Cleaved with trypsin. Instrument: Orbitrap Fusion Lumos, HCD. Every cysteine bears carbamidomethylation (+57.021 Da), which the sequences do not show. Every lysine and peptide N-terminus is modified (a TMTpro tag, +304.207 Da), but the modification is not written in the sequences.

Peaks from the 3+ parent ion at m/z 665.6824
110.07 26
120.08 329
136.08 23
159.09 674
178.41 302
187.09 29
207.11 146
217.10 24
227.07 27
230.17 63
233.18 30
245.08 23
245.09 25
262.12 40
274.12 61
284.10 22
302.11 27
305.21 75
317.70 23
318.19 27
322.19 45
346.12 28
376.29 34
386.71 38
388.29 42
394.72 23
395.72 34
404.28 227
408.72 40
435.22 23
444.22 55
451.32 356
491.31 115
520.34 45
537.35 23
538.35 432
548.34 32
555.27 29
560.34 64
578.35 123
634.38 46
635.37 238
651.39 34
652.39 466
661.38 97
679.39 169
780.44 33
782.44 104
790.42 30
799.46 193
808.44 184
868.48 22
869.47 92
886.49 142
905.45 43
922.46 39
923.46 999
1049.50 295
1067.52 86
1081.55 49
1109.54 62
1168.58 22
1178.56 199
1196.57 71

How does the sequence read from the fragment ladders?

The precursor at m/z 665.6824, charge 3+, has a neutral mass of 1994.025 Da.

From the C-terminus, the y series, with water plus one proton (19.018) as its origin:
y1 451.32: +432.30 = K(+304.21)
y2 538.35: +87.03 = S
y3 652.39: +114.04 = N
y4 799.46: +147.07 = F
y5 886.49: +87.03 = S
Delta (MH+ - last y): 1108.54 = unidentified residues

b series, read from the N-terminus, starting from a proton (1.007):
b1 404.28: +403.27 = V with the terminal +304.21
b2 491.31: +87.03 = S
b3 578.35: +87.04 = S
b4 679.39: +101.04 = T
b5 808.44: +129.05 = E
b6 923.46: +115.02 = D
b7 1109.54: +186.08 = W
b8 1196.57: +87.03 = S

The peptide assignment is VSSTEDWSFNSK, for which the calculated mass is 1994.024 Da.

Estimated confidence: confident, 99%
Marked peaks: 120.08 is F immonium; 159.09 is W immonium; 227.07 is int. ED-H2O; 245.08 is int. ED; 262.12 is int. FN; 274.12 is int. WS; 302.11 is int. DW; 305.21 is intact tag; 317.70 is y3-H2O²⁺; 318.19 is y3-NH3²⁺; 346.12 is int. TED; 376.29 is a1; 404.28 is b1; 451.32 is y1; 491.31 is b2; 520.34 is y2-H2O; 538.35 is y2; 560.34 is b3-H2O; 578.35 is b3; 634.38 is y3-H2O; 635.37 is y3-NH3; 651.39 is a4; 652.39 is y3; 661.38 is b4-H2O; 679.39 is b4; 780.44 is a5; 782.44 is y4-NH3; 790.42 is b5-H2O; 799.46 is y4; 808.44 is b5; 868.48 is y5-H2O; 869.47 is y5-NH3; 886.49 is y5; 905.45 is b6-H2O; 923.46 is b6; 1081.55 is a7; 1109.54 is b7; 1168.58 is a8; 1178.56 is b8-H2O; 1196.57 is b8